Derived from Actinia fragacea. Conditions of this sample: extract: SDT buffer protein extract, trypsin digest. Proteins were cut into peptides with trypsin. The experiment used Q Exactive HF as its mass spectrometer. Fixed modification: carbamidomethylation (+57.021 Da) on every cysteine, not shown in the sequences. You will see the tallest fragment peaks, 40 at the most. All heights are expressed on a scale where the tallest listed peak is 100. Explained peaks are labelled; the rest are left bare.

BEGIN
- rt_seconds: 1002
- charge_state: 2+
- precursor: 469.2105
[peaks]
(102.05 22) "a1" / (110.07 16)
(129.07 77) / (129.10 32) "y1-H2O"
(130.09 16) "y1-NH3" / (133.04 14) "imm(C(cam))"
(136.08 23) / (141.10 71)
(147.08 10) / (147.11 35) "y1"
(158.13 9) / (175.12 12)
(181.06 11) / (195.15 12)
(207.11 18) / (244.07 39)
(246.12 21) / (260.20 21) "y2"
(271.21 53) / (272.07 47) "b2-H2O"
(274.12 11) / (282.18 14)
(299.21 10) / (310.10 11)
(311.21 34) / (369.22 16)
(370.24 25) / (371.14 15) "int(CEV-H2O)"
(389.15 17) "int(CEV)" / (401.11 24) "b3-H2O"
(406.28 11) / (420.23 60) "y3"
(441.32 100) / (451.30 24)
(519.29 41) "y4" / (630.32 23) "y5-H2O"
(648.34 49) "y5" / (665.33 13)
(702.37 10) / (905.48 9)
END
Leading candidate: ECEVCIK
Reliability: 99%
Modifications: only the fixed ones
Error: +2.1 ppm
Explained intensity: 39%
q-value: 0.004
Observed mass: 936.406 Da
Residues whose order the peaks leave open: E1-C2